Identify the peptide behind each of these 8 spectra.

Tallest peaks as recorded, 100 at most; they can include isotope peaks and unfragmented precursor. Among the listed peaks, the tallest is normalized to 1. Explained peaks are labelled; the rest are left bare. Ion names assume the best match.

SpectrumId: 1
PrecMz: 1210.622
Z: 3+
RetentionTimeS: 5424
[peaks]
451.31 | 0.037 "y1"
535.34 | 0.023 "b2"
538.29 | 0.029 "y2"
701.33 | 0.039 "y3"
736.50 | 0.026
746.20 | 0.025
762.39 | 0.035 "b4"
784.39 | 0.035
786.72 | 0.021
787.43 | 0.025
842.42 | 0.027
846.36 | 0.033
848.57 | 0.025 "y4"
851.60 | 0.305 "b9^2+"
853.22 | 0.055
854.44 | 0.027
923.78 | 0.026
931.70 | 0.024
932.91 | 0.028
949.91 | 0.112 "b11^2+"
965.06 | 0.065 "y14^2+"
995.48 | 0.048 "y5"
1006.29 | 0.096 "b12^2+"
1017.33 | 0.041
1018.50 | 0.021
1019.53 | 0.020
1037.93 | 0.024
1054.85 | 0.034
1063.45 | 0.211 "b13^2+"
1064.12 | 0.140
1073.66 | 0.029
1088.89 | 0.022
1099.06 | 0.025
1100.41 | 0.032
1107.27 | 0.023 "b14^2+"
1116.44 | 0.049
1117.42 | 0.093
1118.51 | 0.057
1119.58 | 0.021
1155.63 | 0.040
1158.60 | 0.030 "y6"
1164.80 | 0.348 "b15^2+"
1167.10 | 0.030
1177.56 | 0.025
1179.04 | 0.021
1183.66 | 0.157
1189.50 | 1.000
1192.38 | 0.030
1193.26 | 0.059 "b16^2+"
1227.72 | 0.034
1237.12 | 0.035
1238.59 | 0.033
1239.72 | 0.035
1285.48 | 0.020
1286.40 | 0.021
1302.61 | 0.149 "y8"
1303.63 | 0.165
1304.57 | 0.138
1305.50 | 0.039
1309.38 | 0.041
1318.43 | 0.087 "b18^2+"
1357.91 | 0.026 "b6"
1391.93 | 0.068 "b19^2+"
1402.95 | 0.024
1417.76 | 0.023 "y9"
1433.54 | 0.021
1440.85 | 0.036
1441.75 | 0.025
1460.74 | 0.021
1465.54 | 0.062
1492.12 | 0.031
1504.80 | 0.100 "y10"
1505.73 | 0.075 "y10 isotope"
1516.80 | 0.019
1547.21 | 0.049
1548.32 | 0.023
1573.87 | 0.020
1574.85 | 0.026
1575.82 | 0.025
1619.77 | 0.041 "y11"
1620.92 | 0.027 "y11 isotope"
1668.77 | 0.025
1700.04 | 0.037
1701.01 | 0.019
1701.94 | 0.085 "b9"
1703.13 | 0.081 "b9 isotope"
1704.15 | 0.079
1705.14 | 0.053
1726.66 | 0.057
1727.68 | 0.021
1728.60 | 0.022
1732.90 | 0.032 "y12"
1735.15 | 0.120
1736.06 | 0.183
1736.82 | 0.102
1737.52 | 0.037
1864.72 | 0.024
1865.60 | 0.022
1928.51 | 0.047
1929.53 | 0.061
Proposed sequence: (tmtpro)-TELNYK(tmtpro)NTEPVLDSDGSYFM(ox)YSK(tmtpro) (secure)
Chemical formula: C144[13C]21H252N30[15N]6O52S
Order taken from the database: T1-E2, L3-N4, Y5-K6, N7-E9, P10-V11

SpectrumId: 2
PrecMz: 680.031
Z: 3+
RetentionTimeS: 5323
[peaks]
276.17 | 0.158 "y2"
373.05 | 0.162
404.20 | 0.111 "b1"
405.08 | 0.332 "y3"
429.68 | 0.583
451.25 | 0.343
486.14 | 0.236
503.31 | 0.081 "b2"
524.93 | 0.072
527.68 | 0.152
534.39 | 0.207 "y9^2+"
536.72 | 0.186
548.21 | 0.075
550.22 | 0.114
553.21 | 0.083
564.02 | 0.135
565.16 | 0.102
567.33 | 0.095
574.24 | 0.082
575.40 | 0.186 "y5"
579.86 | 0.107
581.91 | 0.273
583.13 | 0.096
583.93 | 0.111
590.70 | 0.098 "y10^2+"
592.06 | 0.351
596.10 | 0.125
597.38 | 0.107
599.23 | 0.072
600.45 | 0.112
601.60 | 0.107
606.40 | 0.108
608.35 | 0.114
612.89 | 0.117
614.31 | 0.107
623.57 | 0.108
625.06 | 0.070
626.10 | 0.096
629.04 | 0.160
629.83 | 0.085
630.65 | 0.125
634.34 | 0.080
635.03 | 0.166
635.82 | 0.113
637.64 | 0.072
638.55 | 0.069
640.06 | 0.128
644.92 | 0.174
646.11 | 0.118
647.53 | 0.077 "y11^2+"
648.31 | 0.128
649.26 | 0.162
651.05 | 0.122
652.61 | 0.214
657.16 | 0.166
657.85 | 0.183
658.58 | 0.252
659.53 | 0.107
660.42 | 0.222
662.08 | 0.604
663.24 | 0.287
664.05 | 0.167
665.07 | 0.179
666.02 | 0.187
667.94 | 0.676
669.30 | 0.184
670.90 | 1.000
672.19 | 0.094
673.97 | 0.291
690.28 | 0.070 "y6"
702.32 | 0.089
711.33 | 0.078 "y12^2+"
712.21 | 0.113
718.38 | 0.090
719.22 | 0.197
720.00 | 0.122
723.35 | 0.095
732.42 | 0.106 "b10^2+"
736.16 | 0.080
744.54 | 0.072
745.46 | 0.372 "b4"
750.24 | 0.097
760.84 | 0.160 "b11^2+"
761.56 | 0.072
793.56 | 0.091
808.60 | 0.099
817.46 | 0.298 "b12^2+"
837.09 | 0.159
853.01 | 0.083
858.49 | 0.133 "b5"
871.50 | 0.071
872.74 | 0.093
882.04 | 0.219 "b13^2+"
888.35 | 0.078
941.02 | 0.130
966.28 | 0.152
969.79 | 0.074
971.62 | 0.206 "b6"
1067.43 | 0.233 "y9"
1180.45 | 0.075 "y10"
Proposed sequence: (tmtpro)-VVNQLLTEM(ox)DGLETR (secure)
Chemical formula: C80[13C]7H149N21[15N]2O30S
Order taken from the database: T7-M9, T14-R15

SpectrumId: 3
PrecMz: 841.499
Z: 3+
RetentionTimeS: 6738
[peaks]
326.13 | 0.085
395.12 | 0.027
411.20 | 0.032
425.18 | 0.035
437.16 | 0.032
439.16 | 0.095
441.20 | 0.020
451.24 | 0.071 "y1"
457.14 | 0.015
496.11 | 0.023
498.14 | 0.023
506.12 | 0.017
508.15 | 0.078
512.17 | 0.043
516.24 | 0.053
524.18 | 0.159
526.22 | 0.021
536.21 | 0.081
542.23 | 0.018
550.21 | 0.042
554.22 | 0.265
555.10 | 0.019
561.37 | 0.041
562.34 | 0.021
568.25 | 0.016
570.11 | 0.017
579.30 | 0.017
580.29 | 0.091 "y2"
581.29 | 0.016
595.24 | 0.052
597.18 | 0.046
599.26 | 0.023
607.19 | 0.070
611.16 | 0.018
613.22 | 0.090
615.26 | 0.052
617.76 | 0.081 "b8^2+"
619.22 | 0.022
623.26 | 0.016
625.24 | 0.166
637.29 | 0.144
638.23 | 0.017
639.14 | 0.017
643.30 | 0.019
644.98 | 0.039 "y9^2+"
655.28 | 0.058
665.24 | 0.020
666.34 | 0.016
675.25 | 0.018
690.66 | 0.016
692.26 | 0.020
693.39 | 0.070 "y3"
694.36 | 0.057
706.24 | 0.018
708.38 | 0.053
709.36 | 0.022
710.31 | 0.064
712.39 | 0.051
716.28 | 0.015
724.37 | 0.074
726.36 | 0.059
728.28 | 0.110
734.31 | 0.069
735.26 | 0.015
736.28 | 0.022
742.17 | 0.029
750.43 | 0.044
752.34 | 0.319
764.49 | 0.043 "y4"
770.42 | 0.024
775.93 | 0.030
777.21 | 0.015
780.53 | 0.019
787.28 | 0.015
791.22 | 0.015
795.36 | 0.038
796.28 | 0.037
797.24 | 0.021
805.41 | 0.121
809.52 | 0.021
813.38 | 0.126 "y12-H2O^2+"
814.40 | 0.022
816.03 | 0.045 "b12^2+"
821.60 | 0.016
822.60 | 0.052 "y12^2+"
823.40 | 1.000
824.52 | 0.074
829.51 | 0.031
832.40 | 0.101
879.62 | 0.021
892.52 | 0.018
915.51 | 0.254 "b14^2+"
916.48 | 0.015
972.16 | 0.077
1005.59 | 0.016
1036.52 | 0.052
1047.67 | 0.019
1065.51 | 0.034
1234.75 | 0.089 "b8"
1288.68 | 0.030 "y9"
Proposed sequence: (tmtpro)-LYQGINQLPSVIQALEK(tmtpro) (probable)
Chemical formula: C103[13C]14H194N24[15N]4O32
Order taken from the database: L1-I5, N6-L8, P9-I12

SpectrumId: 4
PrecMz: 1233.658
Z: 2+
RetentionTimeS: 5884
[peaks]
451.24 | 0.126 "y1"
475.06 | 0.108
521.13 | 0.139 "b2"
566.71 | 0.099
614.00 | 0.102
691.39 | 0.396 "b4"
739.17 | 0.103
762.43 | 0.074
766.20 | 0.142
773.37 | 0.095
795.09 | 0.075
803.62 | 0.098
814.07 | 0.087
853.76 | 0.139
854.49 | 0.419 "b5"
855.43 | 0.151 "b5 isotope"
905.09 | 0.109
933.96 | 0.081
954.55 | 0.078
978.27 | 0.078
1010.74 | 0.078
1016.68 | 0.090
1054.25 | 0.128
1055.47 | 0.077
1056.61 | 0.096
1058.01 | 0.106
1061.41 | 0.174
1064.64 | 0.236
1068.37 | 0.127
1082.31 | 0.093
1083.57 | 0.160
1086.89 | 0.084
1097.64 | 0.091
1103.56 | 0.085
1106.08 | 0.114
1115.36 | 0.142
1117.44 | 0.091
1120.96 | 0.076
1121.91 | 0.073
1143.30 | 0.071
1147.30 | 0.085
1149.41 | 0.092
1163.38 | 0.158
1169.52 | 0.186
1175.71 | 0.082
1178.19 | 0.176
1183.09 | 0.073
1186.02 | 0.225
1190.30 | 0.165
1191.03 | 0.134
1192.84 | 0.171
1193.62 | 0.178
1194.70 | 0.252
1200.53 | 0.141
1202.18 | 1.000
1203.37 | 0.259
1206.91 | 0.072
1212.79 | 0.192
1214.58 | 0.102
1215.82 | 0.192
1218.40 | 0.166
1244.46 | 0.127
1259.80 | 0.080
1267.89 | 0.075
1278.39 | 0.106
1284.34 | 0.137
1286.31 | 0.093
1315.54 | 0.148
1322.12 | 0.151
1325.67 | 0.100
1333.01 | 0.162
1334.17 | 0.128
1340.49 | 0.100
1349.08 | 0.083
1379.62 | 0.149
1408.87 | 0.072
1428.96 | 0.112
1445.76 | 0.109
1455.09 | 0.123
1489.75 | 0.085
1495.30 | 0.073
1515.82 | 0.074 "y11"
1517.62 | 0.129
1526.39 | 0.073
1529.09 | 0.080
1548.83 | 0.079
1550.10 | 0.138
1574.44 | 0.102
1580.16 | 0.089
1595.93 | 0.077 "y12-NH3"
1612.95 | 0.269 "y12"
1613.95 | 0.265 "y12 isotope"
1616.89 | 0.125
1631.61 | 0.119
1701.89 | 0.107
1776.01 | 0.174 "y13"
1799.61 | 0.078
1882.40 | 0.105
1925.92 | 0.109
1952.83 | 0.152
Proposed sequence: (tmtpro)-TDVAYPAGFM(ox)DVISIDK(tmtpro) (probable)
Chemical formula: C99[13C]14H178N20[15N]4O34S
Order taken from the database: T1-D2, V3-A4, A7-D16

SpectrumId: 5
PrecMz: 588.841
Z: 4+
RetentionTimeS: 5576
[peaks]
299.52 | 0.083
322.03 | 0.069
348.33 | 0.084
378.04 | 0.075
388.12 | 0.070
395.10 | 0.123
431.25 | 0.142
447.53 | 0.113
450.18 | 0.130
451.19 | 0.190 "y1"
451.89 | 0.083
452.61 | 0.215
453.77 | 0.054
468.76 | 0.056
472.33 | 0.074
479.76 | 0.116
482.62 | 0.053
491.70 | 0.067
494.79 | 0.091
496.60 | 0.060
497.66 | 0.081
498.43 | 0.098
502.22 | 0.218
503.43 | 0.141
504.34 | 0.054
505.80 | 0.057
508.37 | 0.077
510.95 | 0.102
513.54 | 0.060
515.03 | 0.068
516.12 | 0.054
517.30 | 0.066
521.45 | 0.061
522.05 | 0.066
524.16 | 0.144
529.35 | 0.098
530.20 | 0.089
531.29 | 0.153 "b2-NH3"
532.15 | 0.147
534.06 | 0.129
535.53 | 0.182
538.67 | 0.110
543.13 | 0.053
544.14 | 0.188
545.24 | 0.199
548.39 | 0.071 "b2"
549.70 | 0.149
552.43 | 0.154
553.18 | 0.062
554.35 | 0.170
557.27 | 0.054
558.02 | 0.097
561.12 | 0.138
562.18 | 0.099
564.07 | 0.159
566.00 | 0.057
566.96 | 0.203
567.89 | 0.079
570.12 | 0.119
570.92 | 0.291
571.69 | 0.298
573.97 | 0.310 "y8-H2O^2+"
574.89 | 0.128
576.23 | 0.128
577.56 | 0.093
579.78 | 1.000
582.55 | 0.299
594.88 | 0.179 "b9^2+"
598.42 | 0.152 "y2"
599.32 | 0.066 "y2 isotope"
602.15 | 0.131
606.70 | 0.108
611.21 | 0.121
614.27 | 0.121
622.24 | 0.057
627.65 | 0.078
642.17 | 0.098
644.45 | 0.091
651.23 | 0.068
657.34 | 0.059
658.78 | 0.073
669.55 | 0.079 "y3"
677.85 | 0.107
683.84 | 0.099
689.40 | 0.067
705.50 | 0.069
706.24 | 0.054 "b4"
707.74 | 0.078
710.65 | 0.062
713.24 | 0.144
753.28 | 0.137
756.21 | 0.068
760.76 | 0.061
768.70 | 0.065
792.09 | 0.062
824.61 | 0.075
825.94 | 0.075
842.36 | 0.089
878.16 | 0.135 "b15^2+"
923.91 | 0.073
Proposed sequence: (tmtpro)-DQSAVVVQGLPEGVAFK(tmtpro) (probable)
Chemical formula: C94[13C]14H176N22[15N]4O31
Order taken from the database: D1-Q2, S3-A4, V5-G9, L10-V14

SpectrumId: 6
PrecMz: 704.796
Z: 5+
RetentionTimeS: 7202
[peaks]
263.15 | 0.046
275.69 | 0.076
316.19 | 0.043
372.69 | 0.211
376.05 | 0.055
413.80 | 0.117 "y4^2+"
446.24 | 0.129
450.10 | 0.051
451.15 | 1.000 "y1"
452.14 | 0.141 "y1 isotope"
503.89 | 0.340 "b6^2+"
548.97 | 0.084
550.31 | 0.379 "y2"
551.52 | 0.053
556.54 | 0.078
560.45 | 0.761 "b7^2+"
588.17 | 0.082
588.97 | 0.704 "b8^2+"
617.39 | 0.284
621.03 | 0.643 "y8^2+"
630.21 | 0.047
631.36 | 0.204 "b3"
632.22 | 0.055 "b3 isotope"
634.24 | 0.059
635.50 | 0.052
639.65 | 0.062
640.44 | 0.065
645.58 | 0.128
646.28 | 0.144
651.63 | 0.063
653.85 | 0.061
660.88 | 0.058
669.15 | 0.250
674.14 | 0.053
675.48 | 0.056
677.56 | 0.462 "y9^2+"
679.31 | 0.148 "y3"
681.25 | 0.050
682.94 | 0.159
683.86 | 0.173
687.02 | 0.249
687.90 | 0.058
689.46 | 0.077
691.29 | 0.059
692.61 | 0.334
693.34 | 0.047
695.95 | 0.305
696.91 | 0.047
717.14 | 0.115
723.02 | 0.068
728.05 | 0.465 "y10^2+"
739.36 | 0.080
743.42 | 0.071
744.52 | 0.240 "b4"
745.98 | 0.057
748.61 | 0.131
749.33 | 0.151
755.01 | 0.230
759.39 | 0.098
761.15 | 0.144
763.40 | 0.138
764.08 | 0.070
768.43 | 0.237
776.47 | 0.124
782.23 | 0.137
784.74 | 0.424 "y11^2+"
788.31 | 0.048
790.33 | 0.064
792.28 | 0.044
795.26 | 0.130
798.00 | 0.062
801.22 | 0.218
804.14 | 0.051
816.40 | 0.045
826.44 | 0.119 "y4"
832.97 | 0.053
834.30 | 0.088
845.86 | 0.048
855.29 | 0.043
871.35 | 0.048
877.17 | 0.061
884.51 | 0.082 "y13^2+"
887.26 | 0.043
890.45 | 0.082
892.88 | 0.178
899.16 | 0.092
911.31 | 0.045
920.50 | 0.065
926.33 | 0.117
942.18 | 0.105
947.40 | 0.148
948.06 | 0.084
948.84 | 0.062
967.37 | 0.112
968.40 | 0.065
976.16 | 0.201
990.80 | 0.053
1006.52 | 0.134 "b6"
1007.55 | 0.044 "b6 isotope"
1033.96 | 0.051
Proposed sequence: (tmtpro)-NVLIFDLGGGTFDVSILTIEDGIFEVK(tmtpro) (secure)
Chemical formula: C151[13C]14H261N31[15N]4O48
Order taken from the database: N1-L3, F5-D6, G9-V14, S15-I16, E20-I23

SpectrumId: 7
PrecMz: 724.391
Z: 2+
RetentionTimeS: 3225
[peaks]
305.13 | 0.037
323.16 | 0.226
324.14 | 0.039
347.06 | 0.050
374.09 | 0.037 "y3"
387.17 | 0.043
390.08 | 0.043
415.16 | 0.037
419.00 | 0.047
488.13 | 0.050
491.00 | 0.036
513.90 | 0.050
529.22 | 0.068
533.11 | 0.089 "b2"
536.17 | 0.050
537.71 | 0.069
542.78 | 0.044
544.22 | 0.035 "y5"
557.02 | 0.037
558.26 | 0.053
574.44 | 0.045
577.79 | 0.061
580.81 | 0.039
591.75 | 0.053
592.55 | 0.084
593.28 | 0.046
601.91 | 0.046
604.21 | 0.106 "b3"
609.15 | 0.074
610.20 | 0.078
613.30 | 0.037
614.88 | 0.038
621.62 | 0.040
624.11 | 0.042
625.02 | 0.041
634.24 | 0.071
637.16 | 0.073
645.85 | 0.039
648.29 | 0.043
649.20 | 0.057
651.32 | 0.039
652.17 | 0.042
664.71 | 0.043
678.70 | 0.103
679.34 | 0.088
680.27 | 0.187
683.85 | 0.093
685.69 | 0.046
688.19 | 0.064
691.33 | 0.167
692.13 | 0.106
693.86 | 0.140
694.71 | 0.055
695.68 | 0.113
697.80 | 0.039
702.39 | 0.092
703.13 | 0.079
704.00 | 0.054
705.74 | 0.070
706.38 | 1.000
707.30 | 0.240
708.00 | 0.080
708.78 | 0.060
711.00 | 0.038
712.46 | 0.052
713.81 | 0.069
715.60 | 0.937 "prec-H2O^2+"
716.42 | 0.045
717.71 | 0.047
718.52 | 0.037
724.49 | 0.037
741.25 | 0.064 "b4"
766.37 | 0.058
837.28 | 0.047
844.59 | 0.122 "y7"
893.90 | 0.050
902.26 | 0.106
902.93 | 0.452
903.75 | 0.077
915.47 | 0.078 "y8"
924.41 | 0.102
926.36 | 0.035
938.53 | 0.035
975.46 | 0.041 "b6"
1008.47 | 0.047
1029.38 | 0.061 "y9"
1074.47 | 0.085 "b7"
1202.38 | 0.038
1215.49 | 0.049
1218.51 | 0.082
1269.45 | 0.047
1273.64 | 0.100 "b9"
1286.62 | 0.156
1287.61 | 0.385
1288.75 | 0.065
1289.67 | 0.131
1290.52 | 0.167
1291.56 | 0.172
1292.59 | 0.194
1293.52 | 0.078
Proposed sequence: (tmtpro)-NNAHYAVQAR (secure)
Chemical formula: C56[13C]7H99N19[15N]2O18
Order taken from the database: Q8-A9

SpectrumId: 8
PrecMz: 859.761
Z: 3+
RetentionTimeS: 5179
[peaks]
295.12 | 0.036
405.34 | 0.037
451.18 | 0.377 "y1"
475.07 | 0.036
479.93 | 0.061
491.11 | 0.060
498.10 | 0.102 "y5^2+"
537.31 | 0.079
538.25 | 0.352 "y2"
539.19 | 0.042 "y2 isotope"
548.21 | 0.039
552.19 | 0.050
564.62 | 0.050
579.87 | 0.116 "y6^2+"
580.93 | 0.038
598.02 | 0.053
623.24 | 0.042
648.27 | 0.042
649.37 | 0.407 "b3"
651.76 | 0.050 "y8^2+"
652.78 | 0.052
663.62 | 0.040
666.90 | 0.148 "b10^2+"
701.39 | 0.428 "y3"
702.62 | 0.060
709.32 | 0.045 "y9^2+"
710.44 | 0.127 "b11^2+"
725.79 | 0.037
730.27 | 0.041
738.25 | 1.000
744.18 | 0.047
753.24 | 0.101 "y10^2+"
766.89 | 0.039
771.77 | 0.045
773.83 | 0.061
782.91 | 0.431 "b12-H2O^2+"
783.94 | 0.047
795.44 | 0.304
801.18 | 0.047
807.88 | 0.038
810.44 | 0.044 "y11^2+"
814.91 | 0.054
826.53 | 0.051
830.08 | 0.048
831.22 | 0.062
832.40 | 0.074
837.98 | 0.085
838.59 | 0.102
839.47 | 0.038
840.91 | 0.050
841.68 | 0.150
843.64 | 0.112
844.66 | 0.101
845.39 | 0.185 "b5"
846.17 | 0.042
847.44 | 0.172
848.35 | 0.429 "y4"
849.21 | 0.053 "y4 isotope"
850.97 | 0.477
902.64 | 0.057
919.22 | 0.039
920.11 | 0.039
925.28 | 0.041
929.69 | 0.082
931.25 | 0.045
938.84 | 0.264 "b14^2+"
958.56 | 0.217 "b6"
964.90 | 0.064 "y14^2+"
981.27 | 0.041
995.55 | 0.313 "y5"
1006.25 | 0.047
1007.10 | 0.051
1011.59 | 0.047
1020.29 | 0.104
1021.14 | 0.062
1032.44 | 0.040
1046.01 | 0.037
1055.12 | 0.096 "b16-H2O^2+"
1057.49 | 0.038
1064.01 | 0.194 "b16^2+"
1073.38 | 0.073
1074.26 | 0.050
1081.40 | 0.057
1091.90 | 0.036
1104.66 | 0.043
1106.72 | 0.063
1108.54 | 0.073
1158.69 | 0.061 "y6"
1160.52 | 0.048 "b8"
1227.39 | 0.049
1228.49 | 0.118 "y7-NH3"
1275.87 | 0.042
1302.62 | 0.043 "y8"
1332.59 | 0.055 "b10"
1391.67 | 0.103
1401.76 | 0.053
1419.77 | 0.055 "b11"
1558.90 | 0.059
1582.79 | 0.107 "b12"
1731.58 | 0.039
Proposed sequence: (tmtpro)-NTEPVLDSDGSYFM(ox)YSK(tmtpro) (secure)
Chemical formula: C102[13C]14H175N21[15N]4O38S
Order taken from the database: N1-E3, P4-V5

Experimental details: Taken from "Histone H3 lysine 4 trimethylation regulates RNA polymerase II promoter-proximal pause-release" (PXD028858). The sample comes from Mus musculus. The sample: strain: E14 embryonic stem cells, DPY30-mAID; material: cells; extract: immunoprecipitate; mixed conditions: vehicle (DMSO) 0 h and auxin 8 h; anti-RNA polymerase II and IgG control pull-downs. Proteolysis: trypsin. Acquired on Orbitrap Fusion Lumos with CID. Fragment m/z values are accurate only to about 0.5.